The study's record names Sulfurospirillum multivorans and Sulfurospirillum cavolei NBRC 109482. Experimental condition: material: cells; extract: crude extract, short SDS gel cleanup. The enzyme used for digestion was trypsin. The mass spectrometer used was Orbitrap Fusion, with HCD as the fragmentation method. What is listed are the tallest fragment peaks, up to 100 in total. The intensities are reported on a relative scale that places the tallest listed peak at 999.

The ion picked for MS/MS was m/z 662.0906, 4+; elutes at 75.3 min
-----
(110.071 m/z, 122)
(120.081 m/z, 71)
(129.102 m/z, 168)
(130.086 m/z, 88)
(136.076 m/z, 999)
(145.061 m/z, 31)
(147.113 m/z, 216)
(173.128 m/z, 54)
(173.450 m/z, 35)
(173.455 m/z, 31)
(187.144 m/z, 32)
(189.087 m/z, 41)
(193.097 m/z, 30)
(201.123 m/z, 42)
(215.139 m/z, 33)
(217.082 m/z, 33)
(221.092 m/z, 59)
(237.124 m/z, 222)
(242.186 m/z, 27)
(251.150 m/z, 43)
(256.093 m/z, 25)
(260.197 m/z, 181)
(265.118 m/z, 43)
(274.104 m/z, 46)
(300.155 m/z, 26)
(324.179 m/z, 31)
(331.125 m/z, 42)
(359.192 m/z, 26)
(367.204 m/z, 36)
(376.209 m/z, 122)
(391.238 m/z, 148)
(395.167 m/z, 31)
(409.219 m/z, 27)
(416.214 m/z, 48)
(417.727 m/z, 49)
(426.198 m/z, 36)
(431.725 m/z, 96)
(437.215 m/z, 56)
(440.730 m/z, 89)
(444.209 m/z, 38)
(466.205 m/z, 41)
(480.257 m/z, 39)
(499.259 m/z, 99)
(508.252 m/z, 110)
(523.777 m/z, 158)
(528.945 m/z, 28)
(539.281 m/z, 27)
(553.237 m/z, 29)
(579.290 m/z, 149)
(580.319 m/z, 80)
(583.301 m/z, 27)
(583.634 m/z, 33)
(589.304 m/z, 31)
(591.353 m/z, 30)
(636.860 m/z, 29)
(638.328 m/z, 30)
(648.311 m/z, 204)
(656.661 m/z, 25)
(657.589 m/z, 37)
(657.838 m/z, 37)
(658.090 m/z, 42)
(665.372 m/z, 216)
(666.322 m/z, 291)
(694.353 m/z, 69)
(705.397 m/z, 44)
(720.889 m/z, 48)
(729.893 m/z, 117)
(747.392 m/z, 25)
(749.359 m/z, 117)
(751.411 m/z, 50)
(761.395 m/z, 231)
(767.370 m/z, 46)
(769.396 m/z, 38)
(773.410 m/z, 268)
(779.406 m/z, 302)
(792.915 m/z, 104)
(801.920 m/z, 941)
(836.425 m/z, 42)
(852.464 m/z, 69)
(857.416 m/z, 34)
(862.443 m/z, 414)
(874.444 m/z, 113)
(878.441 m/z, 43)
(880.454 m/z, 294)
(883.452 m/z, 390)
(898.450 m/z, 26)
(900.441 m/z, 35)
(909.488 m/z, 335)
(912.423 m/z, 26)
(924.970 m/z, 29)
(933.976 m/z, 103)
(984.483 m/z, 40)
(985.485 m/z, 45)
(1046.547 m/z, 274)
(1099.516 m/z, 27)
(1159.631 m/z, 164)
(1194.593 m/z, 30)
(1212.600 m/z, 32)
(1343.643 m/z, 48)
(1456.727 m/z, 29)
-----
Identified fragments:
136.076	Y immonium
801.920	y15^2+
862.443	b9-18
883.452	y16^2+
909.488	y8
779.406	b8
880.454	b9
666.322	b7
1046.547	y9
773.410	y14^2+
761.395	b8-18
237.124	internal TY-28
147.113	y1
665.372	y12^2+
648.311	b7-18
260.197	y2
129.102	y1-18
1159.631	y10
523.777	y9^2+
579.290	b6
391.238	y3
110.071	H immonium
729.893	y13^2+
874.444	y16-18^2+
508.252	b5
792.915	y15-18^2+
933.976	y17^2+
431.725	b9-18^2+
440.730	b9^2+
130.086	y1-17
580.319	y10^2+
120.081	F immonium
852.464	y7
221.092	internal YG
437.215	b4
173.128	internal SL-28
751.411	a8
417.727	y7-18^2+
720.889	y13-18^2+
274.104	internal GSE
705.397	y6
265.118	internal TY
251.150	internal LH
201.123	internal SL
331.125	internal GSEG
658.090	precursor-17^4+ isotope
189.087	internal SE-28
480.257	a5
657.838	precursor-17^4+
657.589	precursor-18^4+
217.082	internal SE
215.139	internal LT
187.144	internal LT-28
395.167	internal GEHA
145.061	internal GS
589.304	y16^3+
638.328	a7
591.353	y5
193.097	internal YG-28
636.860	y11^2+
924.970	y17-18^2+
409.219	a4
242.186	y2-18
300.155	b3
256.093	internal GSE-18
Top candidate: LGEHAASLTYGSEGILHGFNSIMLK
Assignment confidence: almost certain
Close rivals: none found
Mods: none; Chemical formula: C118H185N31O36S; Calculated mass: 2644.3319 Da; Bond coverage: 21 of 24; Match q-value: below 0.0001; Protein's organism: Sulfurospirillum multivorans; Observed mass: 2644.333 Da